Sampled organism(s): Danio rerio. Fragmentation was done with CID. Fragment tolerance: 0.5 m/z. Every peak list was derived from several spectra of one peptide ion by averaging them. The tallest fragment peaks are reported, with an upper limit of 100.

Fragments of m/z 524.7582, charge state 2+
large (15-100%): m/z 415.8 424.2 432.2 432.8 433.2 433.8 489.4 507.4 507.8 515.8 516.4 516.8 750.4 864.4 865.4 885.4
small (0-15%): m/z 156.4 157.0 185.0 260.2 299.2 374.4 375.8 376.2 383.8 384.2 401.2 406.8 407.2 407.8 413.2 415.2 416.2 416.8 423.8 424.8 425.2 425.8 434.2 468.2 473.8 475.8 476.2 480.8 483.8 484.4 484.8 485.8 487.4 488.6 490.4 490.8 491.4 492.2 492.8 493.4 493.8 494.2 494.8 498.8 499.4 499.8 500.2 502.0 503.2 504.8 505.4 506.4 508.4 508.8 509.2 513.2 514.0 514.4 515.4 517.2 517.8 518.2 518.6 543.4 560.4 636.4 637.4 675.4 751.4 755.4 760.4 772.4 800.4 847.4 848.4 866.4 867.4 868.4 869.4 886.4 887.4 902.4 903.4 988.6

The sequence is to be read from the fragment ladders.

Neutral precursor mass: 1047.502 Da, from m/z 524.7582 at charge 2+.

The y ions, taken from the C-terminus, build up from water plus a proton (19.018):
y2 260.2: +241.2 = possibly K/Q + L/I
y3 374.4: +114.2 = N
y5 636.4: +262.0 = possibly D + F, or D + M(+15.99), or M + M, or V + Y
y6 750.4: +114.0 = N
y7 864.4: +114.0 = N
From the final y ion to the full peptide (MH+): 184.1 = possibly A + L/I, or P + S

In the b series, reading runs from the N-terminus and begins at a proton (1.007):
b? 299.2: +298.2 = a gap that this step does not resolve
b? 413.2: +114.0 = N
b? 560.4: +147.2 = perhaps F, or M(+15.99)
b? 675.4: +115.0 = D
b? 902.4: +227.0 = possibly A + R, or K/Q + V, or L/I + N
From the last b ion to the whole peptide (MH+, less water): 128.1 = K/Q

Given the precursor mass, the b ion at 902.4 and the y ion at 260.2 break bonds that are 113.1 apart: L/I

So far the sequence reads (184.1 Da)NN(147.2 Da)DNL(K/Q), with masses in place of the unread parts. L is written for L/I.

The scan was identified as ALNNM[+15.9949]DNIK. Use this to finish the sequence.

184.1: AL, 184.121 by calculation
147.2: M[+15.9949], 147.035 by calculation
Total: 1047.502 Da calculated, 1047.502 Da from the precursor.

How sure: very strong
Fragment annotation: 432.8 (y7++), 864.4 (y7), 489.4 (y4 or y8++), 750.4 (y6), 865.4 (y7 isotope), 885.4 (b8-NH3), 515.8 (prec-H2O++), 636.4 (y5), 847.4 (y7-NH3), 751.4 (y6 isotope), 260.2 (y2), 374.4 (y3), 902.4 (b8), 886.4 (b8-NH3 isotope), 772.4 (b7-NH3), 675.4 (b6), 848.4 (y7-NH3 isotope), 299.2 (b3), 560.4 (b5), 903.4 (b8 isotope), 637.4 (y5 isotope), 413.2 (b4)